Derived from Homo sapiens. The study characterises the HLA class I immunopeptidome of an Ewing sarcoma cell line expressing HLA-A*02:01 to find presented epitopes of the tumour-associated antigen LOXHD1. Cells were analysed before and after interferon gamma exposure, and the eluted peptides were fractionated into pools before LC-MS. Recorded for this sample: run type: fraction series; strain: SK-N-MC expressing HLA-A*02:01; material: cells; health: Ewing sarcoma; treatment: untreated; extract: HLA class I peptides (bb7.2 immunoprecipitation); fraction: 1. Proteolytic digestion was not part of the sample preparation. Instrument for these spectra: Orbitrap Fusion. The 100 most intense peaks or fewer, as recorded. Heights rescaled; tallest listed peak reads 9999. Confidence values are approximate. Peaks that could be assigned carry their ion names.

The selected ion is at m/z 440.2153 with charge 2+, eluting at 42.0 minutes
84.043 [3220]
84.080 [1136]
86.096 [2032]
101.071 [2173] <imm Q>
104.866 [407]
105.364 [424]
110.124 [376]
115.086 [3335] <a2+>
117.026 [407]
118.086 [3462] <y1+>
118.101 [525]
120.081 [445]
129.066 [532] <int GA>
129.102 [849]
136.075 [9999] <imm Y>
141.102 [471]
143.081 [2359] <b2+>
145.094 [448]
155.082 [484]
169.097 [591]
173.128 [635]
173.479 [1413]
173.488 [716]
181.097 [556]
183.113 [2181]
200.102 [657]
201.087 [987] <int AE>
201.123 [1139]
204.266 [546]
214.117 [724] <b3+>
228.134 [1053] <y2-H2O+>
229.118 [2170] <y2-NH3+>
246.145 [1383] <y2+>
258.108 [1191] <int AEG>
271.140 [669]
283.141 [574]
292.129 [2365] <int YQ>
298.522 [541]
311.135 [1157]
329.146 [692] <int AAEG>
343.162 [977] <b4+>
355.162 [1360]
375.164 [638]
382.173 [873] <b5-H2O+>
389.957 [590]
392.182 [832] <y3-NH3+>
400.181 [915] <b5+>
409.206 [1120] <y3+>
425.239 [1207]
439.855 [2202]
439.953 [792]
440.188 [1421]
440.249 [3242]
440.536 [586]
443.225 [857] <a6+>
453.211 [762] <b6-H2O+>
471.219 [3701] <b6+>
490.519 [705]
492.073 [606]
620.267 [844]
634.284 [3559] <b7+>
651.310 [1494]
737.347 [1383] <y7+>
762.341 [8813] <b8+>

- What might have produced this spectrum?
  AAAEGAYQV
Posterior probability: 0.99
Alternative assignments: none in contention

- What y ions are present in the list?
  y1, y2, y3 and y7.

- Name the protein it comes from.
  Zinc finger protein 319 (ZNF319, Q9P2F9), residues 569 to 577.